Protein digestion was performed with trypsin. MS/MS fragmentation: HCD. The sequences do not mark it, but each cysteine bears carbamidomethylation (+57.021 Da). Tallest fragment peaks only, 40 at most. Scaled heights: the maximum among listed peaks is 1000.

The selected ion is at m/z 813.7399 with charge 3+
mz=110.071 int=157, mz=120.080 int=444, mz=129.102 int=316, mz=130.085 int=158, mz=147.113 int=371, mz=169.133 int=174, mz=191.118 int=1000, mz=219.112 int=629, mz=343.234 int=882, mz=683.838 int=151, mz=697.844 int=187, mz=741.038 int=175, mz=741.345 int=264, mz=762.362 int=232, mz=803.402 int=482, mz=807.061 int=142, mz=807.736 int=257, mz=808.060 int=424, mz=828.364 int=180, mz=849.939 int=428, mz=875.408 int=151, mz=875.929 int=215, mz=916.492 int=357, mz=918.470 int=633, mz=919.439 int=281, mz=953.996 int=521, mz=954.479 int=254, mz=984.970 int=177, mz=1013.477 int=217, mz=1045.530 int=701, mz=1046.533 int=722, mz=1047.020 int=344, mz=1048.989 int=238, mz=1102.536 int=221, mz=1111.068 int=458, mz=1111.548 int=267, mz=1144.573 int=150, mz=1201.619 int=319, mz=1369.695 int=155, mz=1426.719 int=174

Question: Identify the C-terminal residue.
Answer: K (lysine).

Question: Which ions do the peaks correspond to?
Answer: 191.118 is a2 | 343.234 is y3 | 1046.533 is y21²⁺ | 1045.530 is y9 | 918.470 is y18²⁺ | 219.112 is b2 | 953.996 is y19²⁺ | 803.402 is y7 | 1111.068 is y22²⁺ | 120.080 is F immonium | 849.939 is y17²⁺ | 808.060 is prec-NH3³⁺ | 147.113 is y1 | 916.492 is y8 | 1201.619 is y11 | 129.102 is y1-H2O | 919.439 is b19²⁺ | 807.736 is prec-H2O³⁺ | 1048.989 is b21²⁺ | 762.362 is b16²⁺ | 1102.536 is y22-NH3²⁺ | 1013.477 is b10 | 875.929 is b18²⁺ | 697.844 is b15²⁺ | 828.364 is b8 | 984.970 is b20²⁺ | 741.038 is y22³⁺ | 1426.719 is y14 | 130.085 is y1-NH3 | 110.071 is H immonium | 1369.695 is y13

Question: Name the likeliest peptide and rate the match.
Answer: AFEGQAHSGKGPAGVELNSMQPVK, secure, 99%